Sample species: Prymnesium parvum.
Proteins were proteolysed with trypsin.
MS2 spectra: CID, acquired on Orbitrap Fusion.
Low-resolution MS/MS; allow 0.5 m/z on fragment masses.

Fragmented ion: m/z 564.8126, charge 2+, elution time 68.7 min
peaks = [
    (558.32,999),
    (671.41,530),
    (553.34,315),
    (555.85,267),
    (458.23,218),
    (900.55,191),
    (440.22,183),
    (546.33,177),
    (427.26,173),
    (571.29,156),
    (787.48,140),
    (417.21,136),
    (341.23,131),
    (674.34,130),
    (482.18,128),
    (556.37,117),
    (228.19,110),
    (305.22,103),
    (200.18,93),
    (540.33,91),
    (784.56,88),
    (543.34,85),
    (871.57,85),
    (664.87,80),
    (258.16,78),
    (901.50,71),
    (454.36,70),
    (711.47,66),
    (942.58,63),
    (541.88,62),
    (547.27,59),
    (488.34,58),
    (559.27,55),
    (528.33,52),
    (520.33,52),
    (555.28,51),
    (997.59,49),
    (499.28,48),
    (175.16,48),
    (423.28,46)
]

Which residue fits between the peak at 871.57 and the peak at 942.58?
Delta = 71.01; match: alanine (A) (residue mass 71.04).

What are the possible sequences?
1. GEASILPSNKL	0.99

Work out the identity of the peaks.
258.16 = b3, 427.26 = y8-H2O^2+, 440.22 = b5-H2O, 458.23 = b5, 499.28 = b10^2+, 540.33 = y5-H2O, 543.34 = a6, 553.34 = b6-H2O, 555.85 = parent-H2O^2+, 558.32 = y5, 559.27 = y5 isotope, 571.29 = b6, 671.41 = y6, 784.56 = y7, 871.57 = y8, 942.58 = y9, 997.59 = b10